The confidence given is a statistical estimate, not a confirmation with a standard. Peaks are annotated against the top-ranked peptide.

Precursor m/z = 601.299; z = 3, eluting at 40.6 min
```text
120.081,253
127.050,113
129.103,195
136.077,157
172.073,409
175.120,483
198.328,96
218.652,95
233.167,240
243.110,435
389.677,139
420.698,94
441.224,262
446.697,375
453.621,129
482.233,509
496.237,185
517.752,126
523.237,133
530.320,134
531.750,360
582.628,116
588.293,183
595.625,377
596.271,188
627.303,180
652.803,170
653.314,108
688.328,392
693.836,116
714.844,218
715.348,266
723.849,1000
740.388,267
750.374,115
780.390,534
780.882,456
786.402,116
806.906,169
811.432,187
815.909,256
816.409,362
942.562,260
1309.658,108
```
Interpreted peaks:
175.120: y1 +R
441.224: y3 +HE
627.303: y4 +W
740.388: y5 +L
811.432: y6 +A
596.271: y9^2+ +E(+37.96)NV
688.328: y11^2+ +AL
723.849: y12^2+ +A
780.390: y13^2+ +L
815.909: y14^2+ +A
172.073: b2 +GN
243.110: b3 +A
714.844: y12-18^2+
715.348: y12-17^2+
806.906: y14-18^2+
595.625: prec-17^3+
816.409: y14^2+ M+1
Peptide matches:
1) GNALAALENVALWHER, carrying a potassium ion in place of a proton (+37.956 Da) at an undetermined site 90%
Protein match: Adenylosuccinate lyase (SAMN02745219_02436, A0A1M6IVM6)
Location: 286-301
Neutral mass: 1800.875 Da

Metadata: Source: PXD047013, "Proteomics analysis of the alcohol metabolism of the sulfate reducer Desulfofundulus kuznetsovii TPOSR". Organism(s): Desulfofundulus sp. TPOSR. Recorded for this sample: strain: TPOSR (DSM 110707); genome: GCF_011393055.1; material: cells; treatment: lactate (20 mM) as electron donor; time: mid-exponential phase. enzyme=trypsin. Acquired on Orbitrap Exploris 480 with HCD.